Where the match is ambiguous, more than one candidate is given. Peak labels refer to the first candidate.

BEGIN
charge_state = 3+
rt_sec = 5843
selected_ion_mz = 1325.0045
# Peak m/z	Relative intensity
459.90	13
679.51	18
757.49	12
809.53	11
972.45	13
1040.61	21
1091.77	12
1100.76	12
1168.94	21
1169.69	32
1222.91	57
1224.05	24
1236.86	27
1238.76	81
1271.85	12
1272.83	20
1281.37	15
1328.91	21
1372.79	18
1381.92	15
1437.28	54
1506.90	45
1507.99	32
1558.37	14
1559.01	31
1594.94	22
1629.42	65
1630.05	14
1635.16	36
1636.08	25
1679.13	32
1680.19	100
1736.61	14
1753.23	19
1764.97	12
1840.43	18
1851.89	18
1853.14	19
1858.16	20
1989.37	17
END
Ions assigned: 1040.61: y8, 1506.90: y12, 1635.16: y14 +GA, 1272.83: y22++, 1437.28: y25++ +IDT, 1558.37: y27++ +NK, 1629.42: y29++ +AA, 1679.13: y30++ +V, 1238.76: y33+++ +PFI, 1100.76: b11, 1328.91: b13 +ID, 1507.99: y12 13C, 1636.08: y14 13C
Best match: TGTPFIVAANKIDTTPGWNPQEGAPIQKTYEEQSQR, highly likely
Chemical formula: C175H270N48O58
Calculated mass: 3971.9654 Da
Precursor error: +6.6 ppm
Share of listed intensity explained: 43%
Bonds covered: 10 of 35
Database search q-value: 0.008
Taxon: Haloferax volcanii

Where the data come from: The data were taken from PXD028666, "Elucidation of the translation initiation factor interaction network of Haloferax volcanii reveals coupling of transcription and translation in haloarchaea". The analysed material came from Haloferax volcanii. enzyme=trypsin. Setup: LTQ Orbitrap Velos, CID. Expect fragment mass errors of up to 0.5 m/z.